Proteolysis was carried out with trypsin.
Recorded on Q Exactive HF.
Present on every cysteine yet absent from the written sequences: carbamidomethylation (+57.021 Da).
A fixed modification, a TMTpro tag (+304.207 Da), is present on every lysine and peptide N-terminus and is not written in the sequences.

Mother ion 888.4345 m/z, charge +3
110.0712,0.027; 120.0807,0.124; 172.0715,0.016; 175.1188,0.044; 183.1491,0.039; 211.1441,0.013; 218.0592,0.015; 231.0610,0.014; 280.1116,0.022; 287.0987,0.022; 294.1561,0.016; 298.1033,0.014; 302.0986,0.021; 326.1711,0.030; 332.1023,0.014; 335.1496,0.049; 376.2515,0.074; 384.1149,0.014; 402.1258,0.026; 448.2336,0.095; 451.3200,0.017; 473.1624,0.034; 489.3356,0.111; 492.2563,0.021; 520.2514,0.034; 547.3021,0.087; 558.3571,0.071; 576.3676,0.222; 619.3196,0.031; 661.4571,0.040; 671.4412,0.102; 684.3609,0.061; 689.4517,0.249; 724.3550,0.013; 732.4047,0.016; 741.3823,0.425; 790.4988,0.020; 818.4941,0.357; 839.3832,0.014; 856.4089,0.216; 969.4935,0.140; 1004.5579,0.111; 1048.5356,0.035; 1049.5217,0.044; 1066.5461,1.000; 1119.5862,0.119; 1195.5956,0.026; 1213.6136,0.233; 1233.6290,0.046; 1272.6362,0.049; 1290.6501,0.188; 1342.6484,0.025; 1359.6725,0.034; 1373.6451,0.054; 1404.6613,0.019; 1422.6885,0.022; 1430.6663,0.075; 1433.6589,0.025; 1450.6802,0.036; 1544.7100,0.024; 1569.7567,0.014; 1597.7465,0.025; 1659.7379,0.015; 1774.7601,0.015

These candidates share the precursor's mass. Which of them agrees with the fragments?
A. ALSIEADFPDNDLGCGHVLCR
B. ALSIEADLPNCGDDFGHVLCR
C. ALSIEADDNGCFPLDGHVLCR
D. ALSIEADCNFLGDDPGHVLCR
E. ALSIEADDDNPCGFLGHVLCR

C, namely ALSIEADDNGCFPLDGHVLCR. Totals of matched b and y ions: 14 for A, 14 for B, 26 for C, 14 for D and 16 for E.

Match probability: 99%
Annotated peaks: 1066.55 is y9 | 741.38 is y6 | 818.49 is b5 | 689.45 is b4 | 1213.61 is y10 | 576.37 is b3 | 856.41 is y7 | 1290.65 is b10 | 969.49 is y8 | 120.08 is Imm-F | 1119.59 is b8 | 489.34 is b2 | 1004.56 is b7 | 671.44 is b4-H2O | 448.23 is y3 | 547.30 is y4 | 1430.67 is y12 | 376.25 is b1 | 558.36 is b3-H2O | 684.36 is y5 | 1373.65 is y11 | 335.15 is y2 | 1272.64 is b10-H2O | 1233.63 is b9 | 175.12 is y1 | 1049.52 is y9-NH3 | 661.46 is a4 | 183.15 is internal PL-CO | 1450.68 is b11 | 1048.54 is y9-H2O | 520.25 is internal PLDGH | 619.32 is internal PLDGHV | 326.17 is internal PLD | 110.07 is Imm-H | 1195.60 is y10-H2O | 402.13 is internal DDNG | 1597.75 is b12 | 1433.66 is b11-NH3 | 1544.71 is y13 | 1422.69 is a11 | 287.10 is internal DNG | 302.10 is internal ADD | 790.50 is a5 | 172.07 is internal NG | 294.16 is internal GHV | 1659.74 is y14 | 1774.76 is y15 | 218.06 is internal GC | 332.10 is internal NGC | 231.06 is internal DD | 839.38 is y7-NH3 | 1569.76 is a12 | 724.36 is y6-NH3 | 211.14 is internal PL